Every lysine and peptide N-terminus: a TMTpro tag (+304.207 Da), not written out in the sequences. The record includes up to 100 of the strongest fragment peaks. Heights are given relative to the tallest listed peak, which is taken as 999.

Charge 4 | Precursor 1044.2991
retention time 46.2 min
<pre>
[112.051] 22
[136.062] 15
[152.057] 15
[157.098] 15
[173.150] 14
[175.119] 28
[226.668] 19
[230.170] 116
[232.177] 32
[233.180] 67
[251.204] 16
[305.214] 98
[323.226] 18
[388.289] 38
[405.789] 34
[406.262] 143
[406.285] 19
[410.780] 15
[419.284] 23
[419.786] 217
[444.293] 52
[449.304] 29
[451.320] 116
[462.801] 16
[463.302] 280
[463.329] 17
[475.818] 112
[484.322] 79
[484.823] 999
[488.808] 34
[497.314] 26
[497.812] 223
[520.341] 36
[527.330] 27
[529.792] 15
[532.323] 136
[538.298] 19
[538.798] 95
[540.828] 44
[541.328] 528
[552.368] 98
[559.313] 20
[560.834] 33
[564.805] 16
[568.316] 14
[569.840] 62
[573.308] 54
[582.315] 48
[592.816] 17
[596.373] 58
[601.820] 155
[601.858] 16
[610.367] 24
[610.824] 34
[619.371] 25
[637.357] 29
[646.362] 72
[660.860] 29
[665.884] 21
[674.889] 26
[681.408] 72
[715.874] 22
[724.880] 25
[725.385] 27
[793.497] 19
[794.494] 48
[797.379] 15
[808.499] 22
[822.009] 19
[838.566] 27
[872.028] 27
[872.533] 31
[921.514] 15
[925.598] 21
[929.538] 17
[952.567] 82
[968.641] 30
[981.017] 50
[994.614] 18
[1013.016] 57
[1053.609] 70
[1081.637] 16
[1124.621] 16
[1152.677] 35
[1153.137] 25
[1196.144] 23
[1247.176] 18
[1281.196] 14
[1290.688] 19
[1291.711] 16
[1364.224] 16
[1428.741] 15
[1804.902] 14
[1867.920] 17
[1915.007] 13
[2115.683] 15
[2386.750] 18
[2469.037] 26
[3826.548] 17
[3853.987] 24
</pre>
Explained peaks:
| m/z | ion |
|---|---|
| 451.320 | y1 +K |
| 552.368 | y2 +T |
| 681.408 | y3 +E |
| 794.494 | y4 +L |
| 952.567 | y6 +GT |
| 1053.609 | y7 +T |
| 1152.677 | y8 +V |
| 872.028 | y11 2+ +TGK |
| 929.538 | y12 2+ +D |
| 1196.144 | y18 2+ |
| 406.262 | b1 +T |
| 838.566 | b2 +K |
| 419.786 | b2 2+ |
| 925.598 | b3 +S |
| 463.302 | b3 2+ |
| 538.798 | b4 2+ +C(triox) |
| 582.315 | b5 2+ +S |
| 610.824 | b6 2+ +G |
| 724.880 | b8 2+ +VE |
| 410.780 | b2-H2O 2+ |
| 529.792 | b4-H2O 2+ |
| 573.308 | b5-H2O 2+ |
| 601.820 | b6-H2O 2+ |
| 715.874 | b8-H2O 2+ |
| 305.214 | cleaved tag |
| 725.385 | b8 2+ M+1 |
| 872.533 | y11 2+ M+1 |
Suggested sequence: TKSC(triox)SGVEFSTSGSSNTDTGKVTGTLETK, probable, 90%
Precursor mass error: -1.6 ppm
Backbone bonds with an ion: 17 of 28
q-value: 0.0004
Protein: Non-selective voltage-gated ion channel VDAC2 (VDAC2, P45880)
Residues: 44-72
Taxon: Homo sapiens
Observed mass: 4173.167 Da

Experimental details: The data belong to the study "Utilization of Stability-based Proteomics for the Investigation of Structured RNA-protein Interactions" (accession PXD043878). Taxonomy: Homo sapiens. Sample details: strain: LNCaP; material: nuclear lysate. Protein digestion was performed with trypsin. Precursors were fragmented using HCD; instrument: Orbitrap Exploris 480.